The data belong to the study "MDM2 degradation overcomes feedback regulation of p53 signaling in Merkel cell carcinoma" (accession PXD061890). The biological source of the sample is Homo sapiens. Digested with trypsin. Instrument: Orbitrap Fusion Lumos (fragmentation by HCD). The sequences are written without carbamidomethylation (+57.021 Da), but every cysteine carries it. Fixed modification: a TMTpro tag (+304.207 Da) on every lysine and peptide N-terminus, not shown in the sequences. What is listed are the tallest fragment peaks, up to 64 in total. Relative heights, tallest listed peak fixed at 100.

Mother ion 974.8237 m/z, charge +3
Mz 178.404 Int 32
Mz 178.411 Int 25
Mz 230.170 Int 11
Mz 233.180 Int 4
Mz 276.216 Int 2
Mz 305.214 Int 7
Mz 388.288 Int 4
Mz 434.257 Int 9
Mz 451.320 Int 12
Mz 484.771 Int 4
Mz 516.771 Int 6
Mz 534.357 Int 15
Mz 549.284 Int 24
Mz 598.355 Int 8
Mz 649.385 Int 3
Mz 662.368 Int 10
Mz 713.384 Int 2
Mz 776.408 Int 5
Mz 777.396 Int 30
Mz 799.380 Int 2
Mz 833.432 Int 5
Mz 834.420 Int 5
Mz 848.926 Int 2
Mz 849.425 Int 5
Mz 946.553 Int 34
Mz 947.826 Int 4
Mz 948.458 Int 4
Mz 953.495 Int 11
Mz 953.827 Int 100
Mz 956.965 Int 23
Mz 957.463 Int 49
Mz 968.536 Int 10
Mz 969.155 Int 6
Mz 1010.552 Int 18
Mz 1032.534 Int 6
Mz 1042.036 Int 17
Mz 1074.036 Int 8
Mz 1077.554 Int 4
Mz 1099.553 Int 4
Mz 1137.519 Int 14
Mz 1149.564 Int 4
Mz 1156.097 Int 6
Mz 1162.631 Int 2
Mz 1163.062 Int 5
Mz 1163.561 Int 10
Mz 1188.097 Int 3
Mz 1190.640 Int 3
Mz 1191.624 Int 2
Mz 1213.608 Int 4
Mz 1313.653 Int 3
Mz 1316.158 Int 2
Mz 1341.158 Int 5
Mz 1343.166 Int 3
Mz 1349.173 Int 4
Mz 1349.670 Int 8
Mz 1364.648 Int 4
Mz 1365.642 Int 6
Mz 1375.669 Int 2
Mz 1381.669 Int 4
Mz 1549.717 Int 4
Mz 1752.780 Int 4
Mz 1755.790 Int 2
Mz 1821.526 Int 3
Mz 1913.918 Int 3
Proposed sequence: EDLNGPFLNQLETDPSLDM(ox)K and a sodium ion in place of a proton (+21.982 Da), position not fixed by the fragments (good)
Protein match: Serine/arginine repetitive matrix protein 2 (SRRM2, Q9UQ35); Organism: Homo sapiens; Measured neutral mass: 2921.449 Da
Matched peaks:
Mz 178.404 Int 32 <?>
Mz 178.411 Int 25 <?>
Mz 230.170 Int 11 <?>
Mz 233.180 Int 4 <?>
Mz 276.216 Int 2 <?>
Mz 305.214 Int 7 <intact tag>
Mz 388.288 Int 4 <?>
Mz 434.257 Int 9 <b(1)>
Mz 451.320 Int 12 <y(1)>
Mz 484.771 Int 4 <?>
Mz 516.771 Int 6 <?>
Mz 534.357 Int 15 <y(2)-CH4SO>
Mz 549.284 Int 24 <b(2)>
Mz 598.355 Int 8 <y(2)>
Mz 649.385 Int 3 <y(3)-CH4SO>
Mz 662.368 Int 10 <b(3)>
Mz 713.384 Int 2 <y(3)>
Mz 776.408 Int 5 <b(4)>
Mz 777.396 Int 30 <?>
Mz 799.380 Int 2 <?>
Mz 833.432 Int 5 <b(5)>
Mz 834.420 Int 5 <?>
Mz 848.926 Int 2 <?>
Mz 849.425 Int 5 <?>
Mz 946.553 Int 34 <y(6)-CH4SO>
Mz 947.826 Int 4 <?>
Mz 948.458 Int 4 <?>
Mz 953.495 Int 11 <prec-CH4SO+++>
Mz 953.827 Int 100 <?>
Mz 956.965 Int 23 <?>
Mz 957.463 Int 49 <?>
Mz 968.536 Int 10 <?>
Mz 969.155 Int 6 <prec-NH3+++>
Mz 1010.552 Int 18 <y(6)>
Mz 1032.534 Int 6 <?>
Mz 1042.036 Int 17 <y(16)-CH4SO++>
Mz 1074.036 Int 8 <y(16)++>
Mz 1077.554 Int 4 <b(7)>
Mz 1099.553 Int 4 <?>
Mz 1137.519 Int 14 <?>
Mz 1149.564 Int 4 <?>
Mz 1156.097 Int 6 <?>
Mz 1162.631 Int 2 <y(8)-CH4SO>
Mz 1163.062 Int 5 <?>
Mz 1163.561 Int 10 <?>
Mz 1188.097 Int 3 <?>
Mz 1190.640 Int 3 <b(8)>
Mz 1191.624 Int 2 <?>
Mz 1213.608 Int 4 <?>
Mz 1313.653 Int 3 <y(9)-CH4SO>
Mz 1316.158 Int 2 <?>
Mz 1341.158 Int 5 <?>
Mz 1343.166 Int 3 <?>
Mz 1349.173 Int 4 <?>
Mz 1349.670 Int 8 <?>
Mz 1364.648 Int 4 <?>
Mz 1365.642 Int 6 <?>
Mz 1375.669 Int 2 <?>
Mz 1381.669 Int 4 <?>
Mz 1549.717 Int 4 <?>
Mz 1752.780 Int 4 <?>
Mz 1755.790 Int 2 <?>
Mz 1821.526 Int 3 <?>
Mz 1913.918 Int 3 <?>